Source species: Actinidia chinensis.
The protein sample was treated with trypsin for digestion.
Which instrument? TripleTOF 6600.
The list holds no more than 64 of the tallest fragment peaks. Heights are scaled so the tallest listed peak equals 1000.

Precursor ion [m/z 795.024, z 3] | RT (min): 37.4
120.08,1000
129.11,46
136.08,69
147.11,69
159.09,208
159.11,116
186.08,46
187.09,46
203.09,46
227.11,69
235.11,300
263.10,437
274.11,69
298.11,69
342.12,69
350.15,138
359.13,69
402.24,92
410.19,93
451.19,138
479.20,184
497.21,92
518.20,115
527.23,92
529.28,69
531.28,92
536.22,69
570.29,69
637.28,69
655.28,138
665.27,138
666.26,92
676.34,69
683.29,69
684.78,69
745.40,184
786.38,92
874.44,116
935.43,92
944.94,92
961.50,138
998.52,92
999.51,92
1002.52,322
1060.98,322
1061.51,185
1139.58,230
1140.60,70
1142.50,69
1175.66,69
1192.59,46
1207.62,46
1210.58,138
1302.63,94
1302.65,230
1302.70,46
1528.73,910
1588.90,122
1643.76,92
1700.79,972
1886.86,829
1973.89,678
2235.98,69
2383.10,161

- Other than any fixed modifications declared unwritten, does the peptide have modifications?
  None to report.

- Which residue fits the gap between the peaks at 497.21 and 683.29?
  The residue mass of tryptophan (W) is 186.08, which matches the gap of 186.08.

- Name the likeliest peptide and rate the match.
  * FDFSWGDPEYHQETLENLR (0.99)

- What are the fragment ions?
  402.24 (y3+) | 531.28 (y4+) | 1002.52 (y8+) | 1139.58 (y9+) | 570.29 (y9++) | 1302.65 (y10+) | 1528.73 (y12+) | 1643.76 (y13+) | 1700.79 (y14+) | 1886.86 (y15+) | 1973.89 (y16+) | 1060.98 (y17++) | 2235.98 (y18+) | 263.10 (b2+) | 497.21 (b4+) | 683.29 (b5+) | 935.43 (y15-NH3++) | 479.20 (b4-H2O+) | 665.27 (b5-H2O+) | 235.11 (a2+) | 655.28 (internal-PEYHQ) | 120.08 (immonium F) | 136.08 (immonium Y) | 159.09 (immonium W)

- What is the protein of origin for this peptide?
  Pyruvate kinase (CEY00_Acc08442, A0A2R6R7T6), residues 59 to 77 (not unique: other genes encoding it, 1).

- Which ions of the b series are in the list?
  b2, b4 and b5.